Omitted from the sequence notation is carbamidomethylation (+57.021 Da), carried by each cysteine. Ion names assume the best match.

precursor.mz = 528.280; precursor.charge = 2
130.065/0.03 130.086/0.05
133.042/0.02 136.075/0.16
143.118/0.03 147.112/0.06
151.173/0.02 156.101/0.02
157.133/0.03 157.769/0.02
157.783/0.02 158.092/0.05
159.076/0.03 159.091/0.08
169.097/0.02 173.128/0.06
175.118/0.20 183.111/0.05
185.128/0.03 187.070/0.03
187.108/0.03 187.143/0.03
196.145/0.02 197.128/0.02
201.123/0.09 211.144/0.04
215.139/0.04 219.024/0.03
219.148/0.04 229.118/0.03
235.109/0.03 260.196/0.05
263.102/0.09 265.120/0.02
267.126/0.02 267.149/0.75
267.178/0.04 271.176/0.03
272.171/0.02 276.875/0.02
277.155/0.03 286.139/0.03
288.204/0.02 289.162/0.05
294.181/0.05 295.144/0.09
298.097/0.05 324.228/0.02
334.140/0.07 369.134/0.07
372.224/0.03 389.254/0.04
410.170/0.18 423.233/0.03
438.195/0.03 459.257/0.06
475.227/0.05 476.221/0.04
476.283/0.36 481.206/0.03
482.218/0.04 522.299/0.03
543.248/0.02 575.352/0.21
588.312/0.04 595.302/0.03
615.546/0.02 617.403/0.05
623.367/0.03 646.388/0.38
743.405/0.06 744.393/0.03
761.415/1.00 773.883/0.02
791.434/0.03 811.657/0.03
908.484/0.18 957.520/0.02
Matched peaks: 175.118 y1; 288.204 y2; 389.254 y3; 476.283 y4; 575.352 y5; 646.388 y6; 761.415 y7; 908.484 y8; 295.144 b2; 410.170 b3; 481.206 b4; 158.092 y1-NH3; 271.176 y2-NH3; 372.224 y3-NH3; 459.257 y4-NH3; 743.405 y7-H2O; 744.393 y7-NH3; 267.149 a2; 159.076 internal-DA-CO; 169.097 internal-VS-H2O; 187.070 internal-DA; 187.108 internal-VS; 187.143 internal-TL-CO; 197.128 internal-TL-H2O; 215.139 internal-TL; 235.109 internal-FD-CO; 263.102 internal-FD; 286.139 internal-DAV; 334.140 internal-FDA
What it could be:
1. FFDAVSTLR (99%)
PTMs: none; Molecular formula: C49H74N12O14; Theoretical neutral mass: 1054.5447 Da; Backbone bonds with an ion: 8 of 8; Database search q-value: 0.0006; Neutral mass: 1054.545 Da; Peptide ends: one end was not made by the enzyme; Order not shown by the fragments: none

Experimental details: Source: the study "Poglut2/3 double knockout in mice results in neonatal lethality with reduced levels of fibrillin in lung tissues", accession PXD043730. The sample under study is from Mus musculus. Protease for the digest: trypsin. Measured on Q Exactive (HCD).